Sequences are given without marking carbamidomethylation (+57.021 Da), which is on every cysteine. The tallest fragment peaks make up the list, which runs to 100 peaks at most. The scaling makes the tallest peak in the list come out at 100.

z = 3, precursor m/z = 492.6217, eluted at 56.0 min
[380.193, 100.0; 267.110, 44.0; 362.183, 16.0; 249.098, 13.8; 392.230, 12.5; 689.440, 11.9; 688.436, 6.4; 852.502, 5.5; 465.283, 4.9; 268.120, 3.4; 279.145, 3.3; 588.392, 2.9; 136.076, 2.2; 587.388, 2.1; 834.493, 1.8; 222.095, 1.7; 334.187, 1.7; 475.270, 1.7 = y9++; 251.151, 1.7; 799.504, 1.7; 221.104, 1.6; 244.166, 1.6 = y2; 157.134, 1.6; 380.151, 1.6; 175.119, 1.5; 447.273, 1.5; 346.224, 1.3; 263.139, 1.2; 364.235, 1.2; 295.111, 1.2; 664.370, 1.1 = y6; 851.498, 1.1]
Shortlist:
  KPTVTVSVSSFVPK	0.60

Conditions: The sample under study is from Moorella thermoacetica ATCC 39073. Sample conditions: strain: ATCC 39073. Digestion was done with trypsin. Fragment spectra were generated by HCD and measured on Orbitrap Fusion Lumos.